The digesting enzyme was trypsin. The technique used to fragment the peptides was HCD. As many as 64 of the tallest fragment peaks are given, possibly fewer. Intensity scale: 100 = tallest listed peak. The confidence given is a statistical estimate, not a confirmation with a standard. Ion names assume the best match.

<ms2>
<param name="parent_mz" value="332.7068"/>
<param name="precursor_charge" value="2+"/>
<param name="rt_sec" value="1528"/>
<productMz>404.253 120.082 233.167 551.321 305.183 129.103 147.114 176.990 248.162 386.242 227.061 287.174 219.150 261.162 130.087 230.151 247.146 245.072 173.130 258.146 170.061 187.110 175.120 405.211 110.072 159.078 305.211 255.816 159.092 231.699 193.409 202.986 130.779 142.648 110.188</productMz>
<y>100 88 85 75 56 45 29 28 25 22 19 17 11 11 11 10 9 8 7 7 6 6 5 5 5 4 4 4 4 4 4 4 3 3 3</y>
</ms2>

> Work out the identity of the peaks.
[(147.114, "y1 +K"), (248.162, "y2 +T"), (305.183, "y3 +G"), (404.253, "y4 +V"), (551.321, "y5 +F"), (261.162, "b2 +IF"), (129.103, "y1-H2O"), (130.087, "y1-NH3"), (230.151, "y2-H2O"), (287.174, "y3-H2O"), (386.242, "y4-H2O"), (233.167, "a2"), (159.078, "int GT"), (219.150, "int FV-CO"), (247.146, "int FV"), (258.146, "int VGT"), (120.082, "F immonium")]

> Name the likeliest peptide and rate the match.
IFVGTK
Confidence in the match: 0.99
Alternatives: none in contention

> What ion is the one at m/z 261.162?
m/z 261.162 is identified as b2, representing the first 2 residues (IF), charge 1+.